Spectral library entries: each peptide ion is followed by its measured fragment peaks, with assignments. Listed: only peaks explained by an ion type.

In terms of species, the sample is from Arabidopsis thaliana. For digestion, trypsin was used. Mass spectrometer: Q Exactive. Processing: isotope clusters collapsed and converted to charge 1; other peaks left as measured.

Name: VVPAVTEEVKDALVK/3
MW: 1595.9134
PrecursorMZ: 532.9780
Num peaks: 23
129.102 5 y1-H2O
130.086 3 y1-NH3
141.102 4 internal-PA-CO
147.112 5 y1
169.097 10 internal-PA
171.148 17 a2
199.143 6 b2
231.096 1 internal-TE
246.180 4 y2
268.164 4 internal-VPA
430.301 2 y4
498.255 1 internal-PAVTE
527.316 2 y5-H2O
545.327 4 y5
627.297 3 internal-PAVTEE
673.421 4 y6
690.886 1 y13-H2O²⁺
772.489 3 y7
901.530 2 y8
1131.620 16 y10
1230.689 16 y11
1301.724 19 y12
1398.778 100 y13
Reliability: confident

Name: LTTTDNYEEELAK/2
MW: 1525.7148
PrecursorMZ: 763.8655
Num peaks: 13
129.102 8 y1-H2O
130.086 6 y1-NH3
147.112 5 y1
187.143 19 a2
197.128 14 b2-H2O
215.139 11 b2
298.176 14 b3-H2O
718.358 37 y6
881.421 16 y7
995.466 42 y8
1110.484 53 y9
1211.541 38 y10
1312.586 100 y11
Reliability: confident

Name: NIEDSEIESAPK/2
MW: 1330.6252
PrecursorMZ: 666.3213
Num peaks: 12
129.101 2 y1-H2O
200.139 100 a2
228.133 28 b2
244.165 24 y2
357.175 3 b3
402.232 4 y4
531.274 10 y5
644.360 17 y6
860.432 6 y8
975.461 26 y9
1086.496 14 y10-H2O
1104.500 79 y10
Reliability: confident